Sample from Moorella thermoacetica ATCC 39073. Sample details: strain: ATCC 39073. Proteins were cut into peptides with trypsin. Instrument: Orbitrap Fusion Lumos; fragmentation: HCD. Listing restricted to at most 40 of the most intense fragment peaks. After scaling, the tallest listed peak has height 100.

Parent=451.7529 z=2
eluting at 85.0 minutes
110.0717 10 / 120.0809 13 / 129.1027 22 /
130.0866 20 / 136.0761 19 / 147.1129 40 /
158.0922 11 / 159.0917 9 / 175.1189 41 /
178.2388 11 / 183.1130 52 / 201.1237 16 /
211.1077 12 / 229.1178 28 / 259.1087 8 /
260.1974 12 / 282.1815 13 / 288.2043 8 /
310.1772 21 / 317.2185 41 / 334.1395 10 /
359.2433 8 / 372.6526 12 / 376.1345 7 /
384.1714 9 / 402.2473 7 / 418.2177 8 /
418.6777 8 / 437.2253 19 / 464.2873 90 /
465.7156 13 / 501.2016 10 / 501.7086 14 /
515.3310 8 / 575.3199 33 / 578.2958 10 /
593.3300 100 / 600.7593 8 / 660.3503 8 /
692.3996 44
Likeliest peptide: (pyro)-QVVEFGLK (prob. 99%)
Modifications: cyclisation to pyroglutamate on the N-terminus | Chemical formula: C43H67N9O12 | Explained intensity: 68% | Cleavages seen: 6 of 7 | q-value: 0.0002 | Neutral mass: 901.491 Da | Order taken from the database: Q1-V2
Ion assignments:
110.0717 10 <?> / 120.0809 13 <immonium F> / 129.1027 22 <y1-H2O> /
130.0866 20 <y1-NH3> / 136.0761 19 <?> / 147.1129 40 <y1> /
158.0922 11 <?> / 159.0917 9 <?> / 175.1189 41 <?> /
178.2388 11 <?> / 183.1130 52 <a2> / 201.1237 16 <int(VE-CO)> /
211.1077 12 <b2> / 229.1178 28 <int(VE)> / 259.1087 8 <?> /
260.1974 12 <y2> / 282.1815 13 <a3> / 288.2043 8 <?> /
310.1772 21 <b3> / 317.2185 41 <y3> / 334.1395 10 <int(EFG)> /
359.2433 8 <?> / 372.6526 12 <?> / 376.1345 7 <?> /
384.1714 9 <?> / 402.2473 7 <?> / 418.2177 8 <?> /
418.6777 8 <?> / 437.2253 19 <?> / 464.2873 90 <y4> /
465.7156 13 <?> / 501.2016 10 <?> / 501.7086 14 <?> /
515.3310 8 <?> / 575.3199 33 <y5-H2O> / 578.2958 10 <?> /
593.3300 100 <y5> / 600.7593 8 <?> / 660.3503 8 <?> /
692.3996 44 <y6>